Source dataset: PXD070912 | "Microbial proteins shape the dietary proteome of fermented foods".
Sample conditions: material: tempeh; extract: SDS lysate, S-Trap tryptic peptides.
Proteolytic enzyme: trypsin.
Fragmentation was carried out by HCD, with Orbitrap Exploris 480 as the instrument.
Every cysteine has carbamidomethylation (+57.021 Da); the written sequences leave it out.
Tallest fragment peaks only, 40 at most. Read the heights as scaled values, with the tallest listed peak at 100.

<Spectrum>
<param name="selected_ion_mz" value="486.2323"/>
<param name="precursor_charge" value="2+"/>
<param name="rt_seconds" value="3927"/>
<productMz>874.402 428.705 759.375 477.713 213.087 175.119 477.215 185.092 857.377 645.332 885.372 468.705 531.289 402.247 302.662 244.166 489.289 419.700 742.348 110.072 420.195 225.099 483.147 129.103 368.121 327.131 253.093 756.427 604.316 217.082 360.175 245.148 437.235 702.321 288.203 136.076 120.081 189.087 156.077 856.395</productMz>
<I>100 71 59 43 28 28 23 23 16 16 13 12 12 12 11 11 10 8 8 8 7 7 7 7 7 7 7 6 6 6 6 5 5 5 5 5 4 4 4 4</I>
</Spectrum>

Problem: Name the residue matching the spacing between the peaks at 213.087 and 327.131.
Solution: Delta = 114.044; match: asparagine (N) (residue mass 114.043).

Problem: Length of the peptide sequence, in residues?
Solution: 8 residues in total.

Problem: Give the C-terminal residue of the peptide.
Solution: R, that is, arginine.

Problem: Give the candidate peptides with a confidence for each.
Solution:
1. PDNNENLR [very high, 99%]

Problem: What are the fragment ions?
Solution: 874.40 is y_7+, 759.38 is y_6+, 477.71 is precursor-NH3++, 213.09 is b_2+, 175.12 is y_1+, 185.09 is a_2+, 857.38 is y_7-NH3+, 645.33 is y_5+, 531.29 is y_4+, 402.25 is y_3+, 742.35 is y_6-NH3+, 327.13 is b_3+, 288.20 is y_2+, 856.40 is y_7-H2O+

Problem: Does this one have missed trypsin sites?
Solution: Missed sites: 0.

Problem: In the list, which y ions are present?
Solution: y1, y2, y3, y4, y5, y6 and y7.

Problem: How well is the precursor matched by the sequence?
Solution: +3.3 ppm, based on a calculated m/z of 486.2307.